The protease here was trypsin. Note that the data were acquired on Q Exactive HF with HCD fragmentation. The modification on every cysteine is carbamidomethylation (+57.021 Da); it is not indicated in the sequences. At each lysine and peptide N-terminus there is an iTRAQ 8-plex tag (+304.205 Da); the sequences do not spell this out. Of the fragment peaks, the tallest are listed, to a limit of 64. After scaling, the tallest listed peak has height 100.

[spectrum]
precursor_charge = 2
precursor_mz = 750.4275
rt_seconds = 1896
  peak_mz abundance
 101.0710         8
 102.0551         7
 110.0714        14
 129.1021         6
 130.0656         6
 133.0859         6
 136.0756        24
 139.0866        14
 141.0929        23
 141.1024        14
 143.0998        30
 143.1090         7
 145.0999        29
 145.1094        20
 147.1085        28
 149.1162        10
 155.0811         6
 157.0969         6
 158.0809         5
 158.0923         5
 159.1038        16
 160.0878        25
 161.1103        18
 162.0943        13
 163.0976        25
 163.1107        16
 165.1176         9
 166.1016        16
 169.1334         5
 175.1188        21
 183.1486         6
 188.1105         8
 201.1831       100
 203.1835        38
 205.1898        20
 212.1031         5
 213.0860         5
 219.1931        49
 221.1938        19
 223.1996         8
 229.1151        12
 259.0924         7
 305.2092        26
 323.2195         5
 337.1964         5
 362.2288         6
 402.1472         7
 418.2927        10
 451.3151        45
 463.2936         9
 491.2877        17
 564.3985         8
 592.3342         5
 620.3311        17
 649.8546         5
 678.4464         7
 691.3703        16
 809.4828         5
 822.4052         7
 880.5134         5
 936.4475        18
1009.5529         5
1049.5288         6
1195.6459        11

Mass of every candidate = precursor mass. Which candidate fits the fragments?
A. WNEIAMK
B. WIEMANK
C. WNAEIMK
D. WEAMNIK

D, namely WEAMNIK. Count of matched b and y ions: 4 for A, 4 for B, 4 for C and 12 for D.

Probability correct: 99%
Ion assignments:
| m/z | ion |
|---|---|
| 102.0551 | imm E |
| 305.2092 | whole tag |
| 451.3151 | y1 |
| 463.2936 | a1 |
| 491.2877 | b1 |
| 564.3985 | y2 |
| 592.3342 | a2 |
| 620.3311 | b2 |
| 678.4464 | y3 |
| 691.3703 | b3 |
| 809.4828 | y4 |
| 822.4052 | b4 |
| 880.5134 | y5 |
| 936.4475 | b5 |
| 1009.5529 | y6 |
| 1049.5288 | b6 |